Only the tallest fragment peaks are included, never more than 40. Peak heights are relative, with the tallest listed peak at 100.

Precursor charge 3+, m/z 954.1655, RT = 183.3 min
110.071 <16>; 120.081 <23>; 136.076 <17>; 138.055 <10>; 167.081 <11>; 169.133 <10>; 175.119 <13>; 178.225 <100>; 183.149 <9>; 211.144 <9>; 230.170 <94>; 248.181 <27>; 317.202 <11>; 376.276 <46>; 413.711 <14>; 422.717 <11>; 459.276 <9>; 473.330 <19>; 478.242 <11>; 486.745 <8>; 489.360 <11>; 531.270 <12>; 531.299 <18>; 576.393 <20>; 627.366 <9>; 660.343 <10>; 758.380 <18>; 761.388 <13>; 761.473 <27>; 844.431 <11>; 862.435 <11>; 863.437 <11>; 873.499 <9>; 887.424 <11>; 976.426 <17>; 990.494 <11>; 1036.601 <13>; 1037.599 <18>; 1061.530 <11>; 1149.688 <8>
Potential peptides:
#1 [TMT6plex]-SVDETTQAM[Oxidation]AFDGIIFQGQSLK[TMT6plex]	0.99
PTMs: a TMT 6/10/11-plex tag on the N-terminus, oxidation on M9 and a TMT 6/10/11-plex tag on K22
Error: +0.6 ppm
Bonds covered: 13 of 21
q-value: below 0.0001
Source protein: Splicing factor U2AF 65 kDa subunit (U2af2, P26369)
Organism: Mus musculus
Peak labels:
110.071 <16> "n/a"; 120.081 <23> "imm. F"; 136.076 <17> "n/a"; 138.055 <10> "n/a"; 167.081 <11> "n/a"; 169.133 <10> "n/a"; 175.119 <13> "n/a"; 178.225 <100> "n/a"; 183.149 <9> "n/a"; 211.144 <9> "n/a"; 230.170 <94> "cleaved tag"; 248.181 <27> "n/a"; 317.202 <11> "b1"; 376.276 <46> "y1"; 413.711 <14> "n/a"; 422.717 <11> "n/a"; 459.276 <9> "n/a"; 473.330 <19> "n/a"; 478.242 <11> "n/a"; 486.745 <8> "n/a"; 489.360 <11> "y2"; 531.270 <12> "n/a"; 531.299 <18> "b3"; 576.393 <20> "y3"; 627.366 <9> "n/a"; 660.343 <10> "b4"; 758.380 <18> "n/a"; 761.388 <13> "b5"; 761.473 <27> "y5"; 844.431 <11> "b6-H2O"; 862.435 <11> "b6"; 863.437 <11> "b6 isotope"; 873.499 <9> "n/a"; 887.424 <11> "n/a"; 976.426 <17> "n/a"; 990.494 <11> "b7"; 1036.601 <13> "y7"; 1037.599 <18> "n/a"; 1061.530 <11> "b8"; 1149.688 <8> "y8"

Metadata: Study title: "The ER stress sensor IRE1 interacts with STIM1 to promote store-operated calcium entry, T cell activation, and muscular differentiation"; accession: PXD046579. Sampled organism(s): Mus musculus. The proteins underwent trypsin digestion. Recorded with HCD fragmentation (instrument: Orbitrap Fusion Lumos).